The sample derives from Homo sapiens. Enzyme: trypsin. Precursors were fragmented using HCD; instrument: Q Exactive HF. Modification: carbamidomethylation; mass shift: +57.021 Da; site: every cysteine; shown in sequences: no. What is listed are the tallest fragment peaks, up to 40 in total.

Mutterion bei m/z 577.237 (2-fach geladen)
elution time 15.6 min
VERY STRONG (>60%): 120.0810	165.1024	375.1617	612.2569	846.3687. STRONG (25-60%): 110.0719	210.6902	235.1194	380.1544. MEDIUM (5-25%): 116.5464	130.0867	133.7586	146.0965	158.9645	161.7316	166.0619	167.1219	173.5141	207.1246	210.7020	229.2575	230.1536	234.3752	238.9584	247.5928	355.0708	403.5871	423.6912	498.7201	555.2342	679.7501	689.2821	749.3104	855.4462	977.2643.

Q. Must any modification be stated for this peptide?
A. No reportable modification.

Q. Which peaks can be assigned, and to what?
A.
555.2342: y4
612.2569: y5
749.3104: y6
375.1617: y6^2
846.3687: y7
423.6912: y7^2
207.1246: internal PH-28
235.1194: internal PH
110.0719: imm(H)
120.0810: imm(F)

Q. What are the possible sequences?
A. FCPHGYGCR 0.98

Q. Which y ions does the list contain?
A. y4, y5, y6 and y7.

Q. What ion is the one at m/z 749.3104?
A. What appears at m/z 749.3104 is y6, namely the last 6 residues (HGYGCR), charge 1+.

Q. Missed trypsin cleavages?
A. No site was missed.